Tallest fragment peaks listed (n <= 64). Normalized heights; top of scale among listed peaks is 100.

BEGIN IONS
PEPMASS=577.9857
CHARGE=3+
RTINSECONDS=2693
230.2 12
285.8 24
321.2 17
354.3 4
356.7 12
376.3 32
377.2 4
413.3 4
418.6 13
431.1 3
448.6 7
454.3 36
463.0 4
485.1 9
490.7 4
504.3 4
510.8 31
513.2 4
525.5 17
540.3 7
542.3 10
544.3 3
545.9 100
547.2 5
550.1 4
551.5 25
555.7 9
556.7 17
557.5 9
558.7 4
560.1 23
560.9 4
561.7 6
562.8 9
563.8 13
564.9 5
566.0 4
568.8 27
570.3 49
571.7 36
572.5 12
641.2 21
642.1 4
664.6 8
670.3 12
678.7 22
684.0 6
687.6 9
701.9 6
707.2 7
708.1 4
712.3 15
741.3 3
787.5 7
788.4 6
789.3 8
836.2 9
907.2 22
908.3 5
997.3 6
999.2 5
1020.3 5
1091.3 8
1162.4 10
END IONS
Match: (+229.16)-SNFEEALAAH(+57.02)K(+229.16) - high
PTMs: a TMT 6/10/11-plex tag on the N-terminus, carbamidomethylation on H10 and a TMT 6/10/11-plex tag on K11; Formula: C71[13C]8H124N18[15N]2O23; Calculated monoisotopic mass: 1730.9357 Da; Backbone bonds with an ion: 8 of 10; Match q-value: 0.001; Protein: Protein disulfide-isomerase (P4hb, P09103); Observed mass: 1730.935 Da
Marked peaks:
376.3  y1 +K(+229.16)
570.3  y2 +H(+57.02)
285.8  y2²⁺
641.2  y3 +A
321.2  y3²⁺
712.3  y4 +A
356.7  y4²⁺
448.6  y6²⁺ +AL
513.2  y7²⁺ +E
431.1  b2 +(+229.16)-SN
707.2  b4 +FE
836.2  b5 +E
418.6  b5²⁺
907.2  b6 +A
454.3  b6²⁺
1020.3  b7 +L
510.8  b7²⁺
1091.3  b8 +A
545.9  b8²⁺
1162.4  b9 +A
678.7  b10²⁺ +H(+57.02)
568.8  y8-H2O²⁺
560.1  b3-H2O
670.3  b10-NH3²⁺ or b10-H2O²⁺
571.7  precursor-H2O³⁺
377.2  y1 M+1
560.9  b3-H2O M+1
642.1  y3 M+1
708.1  b4 M+1
908.3  b6 M+1

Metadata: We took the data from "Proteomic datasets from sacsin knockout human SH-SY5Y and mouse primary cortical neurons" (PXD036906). Material from Mus musculus was analysed. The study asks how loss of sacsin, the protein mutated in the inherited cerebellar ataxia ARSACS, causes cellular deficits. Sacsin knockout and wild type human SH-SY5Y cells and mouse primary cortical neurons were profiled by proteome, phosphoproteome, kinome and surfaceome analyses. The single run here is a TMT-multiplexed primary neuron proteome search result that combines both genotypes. Cleaved with trypsin. Acquired with CID fragmentation. Fragment tolerance: 0.5 m/z.